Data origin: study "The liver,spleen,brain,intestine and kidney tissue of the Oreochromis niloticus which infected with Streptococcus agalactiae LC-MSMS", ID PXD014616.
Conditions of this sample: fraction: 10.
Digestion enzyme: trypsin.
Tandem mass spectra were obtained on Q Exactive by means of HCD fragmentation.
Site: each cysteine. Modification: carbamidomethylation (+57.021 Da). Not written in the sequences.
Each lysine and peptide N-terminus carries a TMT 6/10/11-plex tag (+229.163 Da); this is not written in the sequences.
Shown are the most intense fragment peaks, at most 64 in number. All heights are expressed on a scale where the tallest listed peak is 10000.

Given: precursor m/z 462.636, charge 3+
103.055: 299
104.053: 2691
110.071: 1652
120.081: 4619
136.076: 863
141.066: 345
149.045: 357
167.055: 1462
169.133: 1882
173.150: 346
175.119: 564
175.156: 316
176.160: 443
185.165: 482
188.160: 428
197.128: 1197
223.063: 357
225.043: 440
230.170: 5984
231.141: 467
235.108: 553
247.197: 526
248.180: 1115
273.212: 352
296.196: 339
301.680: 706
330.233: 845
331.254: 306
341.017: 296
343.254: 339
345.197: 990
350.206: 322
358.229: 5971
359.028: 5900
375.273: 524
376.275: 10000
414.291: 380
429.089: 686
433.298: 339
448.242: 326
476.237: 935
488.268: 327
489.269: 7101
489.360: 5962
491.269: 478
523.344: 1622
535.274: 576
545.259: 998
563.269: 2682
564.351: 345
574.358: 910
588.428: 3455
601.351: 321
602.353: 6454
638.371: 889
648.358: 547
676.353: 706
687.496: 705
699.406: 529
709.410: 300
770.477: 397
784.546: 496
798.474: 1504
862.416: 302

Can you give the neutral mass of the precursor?
1384.886 Da, found by subtracting 1.00728 from the m/z and multiplying the difference by 3.

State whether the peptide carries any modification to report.
No modifications to list.

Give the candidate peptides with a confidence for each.
1. QMLPVVLK: firm

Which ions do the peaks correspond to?
104.053 Imm-M
169.133 internal PV-CO
197.128 internal PV
230.170 intact tag
296.196 internal PVV
330.233 a(1)
358.229 b(1)
376.275 y(1)
489.269 b(2)
489.360 y(2)
574.358 a(3)
588.428 y(3)
602.353 b(3)
687.496 y(4)
699.406 b(4)
770.477 a(5)
784.546 y(5)
798.474 b(5)

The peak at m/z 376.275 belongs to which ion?
The peak at m/z 376.275 is assigned to y(1), which represents the last residue (K), charge 1+.

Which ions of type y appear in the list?
y1, y2, y3, y4 and y5.

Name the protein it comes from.
Protein phosphatase 2, regulatory subunit A, beta a (PPP2R1B, I3JFS5), residues 607 to 614.